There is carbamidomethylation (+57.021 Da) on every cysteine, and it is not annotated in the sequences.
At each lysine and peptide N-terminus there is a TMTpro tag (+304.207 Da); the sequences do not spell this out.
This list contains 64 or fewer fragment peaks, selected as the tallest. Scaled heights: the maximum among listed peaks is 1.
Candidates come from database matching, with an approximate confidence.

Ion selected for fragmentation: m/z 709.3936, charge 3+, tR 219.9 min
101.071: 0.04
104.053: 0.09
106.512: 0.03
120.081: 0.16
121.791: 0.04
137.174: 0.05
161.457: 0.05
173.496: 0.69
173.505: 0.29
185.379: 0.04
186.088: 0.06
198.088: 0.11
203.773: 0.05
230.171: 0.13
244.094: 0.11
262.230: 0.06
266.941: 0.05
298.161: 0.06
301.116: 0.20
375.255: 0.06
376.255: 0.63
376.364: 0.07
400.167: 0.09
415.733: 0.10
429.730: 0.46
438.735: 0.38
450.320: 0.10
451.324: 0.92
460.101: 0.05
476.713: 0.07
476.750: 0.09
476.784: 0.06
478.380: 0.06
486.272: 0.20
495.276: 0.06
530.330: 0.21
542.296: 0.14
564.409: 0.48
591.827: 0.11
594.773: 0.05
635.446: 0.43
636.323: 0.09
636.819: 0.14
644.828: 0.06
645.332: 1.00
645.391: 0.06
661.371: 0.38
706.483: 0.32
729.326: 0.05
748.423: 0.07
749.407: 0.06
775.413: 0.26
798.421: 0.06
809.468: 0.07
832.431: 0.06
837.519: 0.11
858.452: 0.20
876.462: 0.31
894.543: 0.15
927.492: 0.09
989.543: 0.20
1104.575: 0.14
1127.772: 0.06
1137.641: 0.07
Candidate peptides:
  APGMNTIDQGMAALK	99%
Chemical formula: C79[13C]14H158N20[15N]4O27S2
Monoisotopic mass: 2125.1521 Da
Mass error: +3.2 ppm
Matched intensity: 48%
Protein's organism: Mus musculus
Measured neutral mass: 2125.159 Da
Order not shown by the fragments: P2-G3
Marked peaks: Imm-Q at 101.071; Imm-M at 104.053; internal QG at 186.088; internal DQ at 244.094; internal DQG at 301.116; b1 at 376.255; internal PGMN at 400.167; y1 at 451.324; b3 at 530.330; y2 at 564.409; y3 at 635.446; b4 at 661.371; y4 at 706.483; b5 at 775.413; y5 at 837.519; b6-18 at 858.452; b6 at 876.462; y6 at 894.543; b7 at 989.543; b8 at 1104.575; y8 at 1137.641

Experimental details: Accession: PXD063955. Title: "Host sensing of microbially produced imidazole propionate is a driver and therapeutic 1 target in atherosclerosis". Sample origin: Mus musculus. Digestion of the proteins employed trypsin. The fragmentation method was HCD, and the measurements were made on Orbitrap Fusion.